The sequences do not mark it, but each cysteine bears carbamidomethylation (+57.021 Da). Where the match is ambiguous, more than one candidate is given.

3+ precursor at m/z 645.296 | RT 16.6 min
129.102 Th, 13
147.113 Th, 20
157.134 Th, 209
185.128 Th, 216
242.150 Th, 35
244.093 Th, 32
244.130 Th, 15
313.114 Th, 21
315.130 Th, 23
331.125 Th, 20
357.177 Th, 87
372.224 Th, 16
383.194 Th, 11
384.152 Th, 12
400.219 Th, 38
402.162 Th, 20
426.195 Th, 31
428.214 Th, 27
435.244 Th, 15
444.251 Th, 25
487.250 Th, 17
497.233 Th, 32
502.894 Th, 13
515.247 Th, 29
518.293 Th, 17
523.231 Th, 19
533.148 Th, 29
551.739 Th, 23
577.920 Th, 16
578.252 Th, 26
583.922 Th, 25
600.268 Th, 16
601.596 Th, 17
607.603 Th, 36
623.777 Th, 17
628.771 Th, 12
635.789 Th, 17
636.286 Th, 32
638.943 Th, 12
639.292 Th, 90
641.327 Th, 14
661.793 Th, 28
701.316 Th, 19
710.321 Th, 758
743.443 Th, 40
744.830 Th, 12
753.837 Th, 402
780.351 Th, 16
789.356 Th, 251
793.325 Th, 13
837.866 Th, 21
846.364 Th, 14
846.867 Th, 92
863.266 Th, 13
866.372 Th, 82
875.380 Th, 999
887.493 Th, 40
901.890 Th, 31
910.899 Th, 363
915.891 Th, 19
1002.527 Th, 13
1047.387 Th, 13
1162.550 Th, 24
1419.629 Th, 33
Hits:
#1 LAGDASPCCDGSPKSQGVK (confident, 99%)
Mods: only the fixed ones
Calculated monoisotopic mass: 1932.8670 Da
Neutral mass: 1932.866 Da
Peak assignments: y1-H2O = 129.10; y1 = 147.11; a2 = 157.13; b2 = 185.13; b3 = 242.15; internal-AGD = 244.09; internal-AGDA = 315.13; internal-GDAS = 331.13; b4 = 357.18; y7++ = 372.22; a5 = 400.22; b5 = 428.21; y9-H2O++ = 435.24; y9++ = 444.25; a6 = 487.25; b6-H2O = 497.23; b6 = 515.25; y5 = 518.29; internal-PCCD = 533.15; y17+++ = 583.92; y18+++ = 607.60; parent-H2O+++ = 639.29; y12++ = 661.79; y13-H2O++ = 701.32; y13++ = 710.32; y7 = 743.44; y14-H2O++ = 744.83; y14++ = 753.84; y15-H2O++ = 780.35; y15++ = 789.36; y16-H2O++ = 837.87; y16++ = 846.87; y17-H2O++ = 866.37; y17++ = 875.38; y9 = 887.49; y18-H2O++ = 901.89; y18++ = 910.90; y10 = 1002.53; b10 = 1047.39; y11 = 1162.55; y13 = 1419.63

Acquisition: Sample conditions: run type: standard. Fragmented using HCD. These are synthetic peptides, not a digest.